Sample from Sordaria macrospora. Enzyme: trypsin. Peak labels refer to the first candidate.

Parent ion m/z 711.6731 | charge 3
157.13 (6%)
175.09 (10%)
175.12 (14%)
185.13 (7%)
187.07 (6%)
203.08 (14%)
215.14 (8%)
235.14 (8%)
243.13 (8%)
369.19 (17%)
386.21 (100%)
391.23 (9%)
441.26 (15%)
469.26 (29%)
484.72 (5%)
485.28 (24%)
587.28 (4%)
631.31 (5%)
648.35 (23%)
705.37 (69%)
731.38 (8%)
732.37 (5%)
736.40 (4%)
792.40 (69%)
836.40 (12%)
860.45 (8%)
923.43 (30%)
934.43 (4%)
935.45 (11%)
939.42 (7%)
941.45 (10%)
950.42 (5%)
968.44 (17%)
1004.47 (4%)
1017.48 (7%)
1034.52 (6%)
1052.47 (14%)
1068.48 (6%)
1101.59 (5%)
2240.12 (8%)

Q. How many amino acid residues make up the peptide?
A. Number of residues: 19.

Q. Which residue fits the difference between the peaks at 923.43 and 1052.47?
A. The residue matching the gap of 129.04 is glutamate (E), residue mass 129.04.

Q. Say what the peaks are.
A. int(AL-CO) (157.13); y1 (175.12); int(AL) (185.13); int(LT) (215.14); int(LE) (243.13); y3-NH3 (369.19); y3 (386.21); y4 (485.28); b6-H2O (587.28); y5-NH3 (631.31); y5 (648.35); y6 (705.37); y7 (792.40); y8 (923.43); b9-H2O (950.42); b9 (968.44); y9 (1052.47)

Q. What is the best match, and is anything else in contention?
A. M(+15.99)ALTTAYEALEMSGYVPNR
Reliability: 0.98

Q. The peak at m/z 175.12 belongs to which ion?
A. What appears at m/z 175.12 is y1, namely the last residue (R), charge 1+.

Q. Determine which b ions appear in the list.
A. b9.

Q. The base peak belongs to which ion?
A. The signal at m/z 386.21 corresponds to y3, namely the last 3 residues (PNR), charge 1+.